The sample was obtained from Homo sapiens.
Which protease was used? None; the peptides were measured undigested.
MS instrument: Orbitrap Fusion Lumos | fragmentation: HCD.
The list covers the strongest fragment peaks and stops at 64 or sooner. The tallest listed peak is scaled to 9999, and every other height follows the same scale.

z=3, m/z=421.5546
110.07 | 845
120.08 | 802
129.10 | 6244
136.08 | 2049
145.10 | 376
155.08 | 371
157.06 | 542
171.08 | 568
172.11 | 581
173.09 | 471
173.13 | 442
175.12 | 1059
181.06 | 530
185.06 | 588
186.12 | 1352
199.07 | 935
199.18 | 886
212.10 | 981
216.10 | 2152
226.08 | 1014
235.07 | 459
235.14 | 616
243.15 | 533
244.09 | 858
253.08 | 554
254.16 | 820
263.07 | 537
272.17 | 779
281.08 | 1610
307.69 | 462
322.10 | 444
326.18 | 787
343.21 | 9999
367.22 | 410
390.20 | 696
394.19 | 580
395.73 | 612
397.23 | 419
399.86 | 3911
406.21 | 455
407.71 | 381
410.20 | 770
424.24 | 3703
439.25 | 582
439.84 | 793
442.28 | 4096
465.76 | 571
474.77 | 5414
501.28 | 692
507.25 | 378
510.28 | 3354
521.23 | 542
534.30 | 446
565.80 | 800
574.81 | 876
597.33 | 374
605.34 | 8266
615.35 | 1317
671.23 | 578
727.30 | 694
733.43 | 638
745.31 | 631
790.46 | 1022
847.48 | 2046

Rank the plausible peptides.
1) NEATGGKYVPRA, secure, 99%

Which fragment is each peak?
immonium Y at 136.08 | AT-CO internal at 145.10 | AT-H2O internal at 155.08 | y3²⁺ at 172.11 | AT internal at 173.09 | GK internal at 186.12 | a2 at 216.10 | b2-H2O at 226.08 | GGK internal at 243.15 | b2 at 244.09 | PR internal at 254.16 | y3-NH3 at 326.18 | y3 at 343.21 | y6²⁺ at 367.22 | y7²⁺ at 395.73 | GGKY internal at 406.21 | y8²⁺ at 424.24 | y4 at 442.28 | y9-H2O²⁺ at 465.76 | y9²⁺ at 474.77 | y10-H2O²⁺ at 501.28 | y10²⁺ at 510.28 | y11-H2O²⁺ at 565.80 | y11²⁺ at 574.81 | y5 at 605.34 | y6 at 733.43 | y7 at 790.46 | y8 at 847.48

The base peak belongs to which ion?
That's y3 at m/z 343.21, in other words the last 3 residues (PRA), charge 1+.

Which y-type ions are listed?
y3, y4, y5, y6, y7, y8, y9, y10 and y11.

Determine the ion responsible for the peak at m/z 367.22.
Peak m/z 367.22 -> y6²⁺: the last 6 residues (KYVPRA), charge 2+.

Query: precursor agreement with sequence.
Theory gives m/z 421.5544; the error is then +0.4 ppm.